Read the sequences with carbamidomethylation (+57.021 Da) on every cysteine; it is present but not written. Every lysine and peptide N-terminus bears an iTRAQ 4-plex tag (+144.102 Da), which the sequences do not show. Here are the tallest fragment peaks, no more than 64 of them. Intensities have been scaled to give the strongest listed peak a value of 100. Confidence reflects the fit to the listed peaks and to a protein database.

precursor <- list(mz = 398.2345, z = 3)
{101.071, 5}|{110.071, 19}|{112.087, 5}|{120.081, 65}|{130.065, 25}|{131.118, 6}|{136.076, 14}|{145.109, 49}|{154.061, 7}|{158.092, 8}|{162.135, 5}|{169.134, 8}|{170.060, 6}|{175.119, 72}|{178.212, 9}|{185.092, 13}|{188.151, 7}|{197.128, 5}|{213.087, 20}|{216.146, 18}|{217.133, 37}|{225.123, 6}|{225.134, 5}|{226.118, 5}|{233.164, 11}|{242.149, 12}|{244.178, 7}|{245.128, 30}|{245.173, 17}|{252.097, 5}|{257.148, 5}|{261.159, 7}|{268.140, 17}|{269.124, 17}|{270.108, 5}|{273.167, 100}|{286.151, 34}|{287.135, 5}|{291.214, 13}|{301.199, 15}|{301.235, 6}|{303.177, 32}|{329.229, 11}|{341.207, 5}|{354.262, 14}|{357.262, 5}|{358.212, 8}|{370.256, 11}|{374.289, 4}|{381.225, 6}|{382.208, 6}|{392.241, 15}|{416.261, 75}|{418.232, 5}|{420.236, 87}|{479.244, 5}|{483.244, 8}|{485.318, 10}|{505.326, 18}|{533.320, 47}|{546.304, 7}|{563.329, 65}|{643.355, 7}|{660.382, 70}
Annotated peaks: [(175.119, "y1"), (303.177, "y2"), (416.261, "y3"), (563.329, "y4"), (660.382, "y5"), (273.167, "b1"), (420.236, "b2"), (533.320, "b3"), (158.092, "y1-NH3"), (286.151, "y2-NH3"), (546.304, "y4-NH3"), (643.355, "y5-NH3"), (245.173, "a1"), (505.326, "a3"), (217.133, "PF-CO internal"), (233.164, "FL-CO internal"), (242.149, "LQ internal"), (245.128, "PF internal"), (261.159, "FL internal"), (358.212, "FLP internal"), (101.071, "Q immonium"), (112.087, "R-NH3 immonium"), (120.081, "F immonium"), (145.109, "tag ion")]
Peptide call: QFLPFLQR (confident)
Calculated monoisotopic mass: 1191.6886 Da | Precursor error: -5.8 ppm | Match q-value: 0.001 | Order not shown by the fragments: none

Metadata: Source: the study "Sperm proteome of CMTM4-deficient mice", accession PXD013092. The analysed material came from Mus musculus. Conditions of this sample: material: sperm; itraq mix: Cmtm4 knockout and wild type. Protease used: trypsin. Acquisition was done on Q Exactive.